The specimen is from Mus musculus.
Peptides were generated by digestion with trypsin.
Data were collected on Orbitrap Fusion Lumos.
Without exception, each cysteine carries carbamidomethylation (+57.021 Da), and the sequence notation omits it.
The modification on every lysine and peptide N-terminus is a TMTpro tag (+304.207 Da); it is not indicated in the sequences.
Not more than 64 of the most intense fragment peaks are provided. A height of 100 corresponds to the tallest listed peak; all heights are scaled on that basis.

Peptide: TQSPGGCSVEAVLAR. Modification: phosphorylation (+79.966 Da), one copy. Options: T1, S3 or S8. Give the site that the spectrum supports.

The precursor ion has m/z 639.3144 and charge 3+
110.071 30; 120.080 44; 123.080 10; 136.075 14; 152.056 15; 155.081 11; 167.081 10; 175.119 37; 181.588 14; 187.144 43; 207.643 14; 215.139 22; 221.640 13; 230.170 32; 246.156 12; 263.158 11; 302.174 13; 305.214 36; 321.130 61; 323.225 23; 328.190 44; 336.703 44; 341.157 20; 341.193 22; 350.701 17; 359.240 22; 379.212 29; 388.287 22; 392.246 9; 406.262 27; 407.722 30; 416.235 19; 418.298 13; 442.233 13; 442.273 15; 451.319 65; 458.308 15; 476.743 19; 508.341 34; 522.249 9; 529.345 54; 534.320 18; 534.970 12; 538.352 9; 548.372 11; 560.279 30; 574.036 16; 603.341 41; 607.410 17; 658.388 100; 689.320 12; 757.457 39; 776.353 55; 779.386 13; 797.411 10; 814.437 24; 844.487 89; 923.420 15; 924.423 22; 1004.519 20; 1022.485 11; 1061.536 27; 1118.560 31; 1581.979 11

Putting the modification on S3 matches b1 at 406.262 and b2 at 534.320; putting it on T1 does not. y8 at 844.487, y10 at 1061.536 and y11 at 1118.560 will fit S3 but will not fit S8. With the modification at S3, the peptide reads TQS(ph)PGGCSVEAVLAR.

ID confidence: 0.99
Fragment matches: 175.119 -> y1, 246.156 -> y2, 305.214 -> whole tag, 359.240 -> y3, 406.262 -> b1, 458.308 -> y4, 529.345 -> y5, 534.320 -> b2, 603.341 -> b3-H3PO4, 658.388 -> y6, 757.457 -> y7, 814.437 -> b6-H3PO4, 844.487 -> y8, 1004.519 -> y9, 1061.536 -> y10, 1118.560 -> y11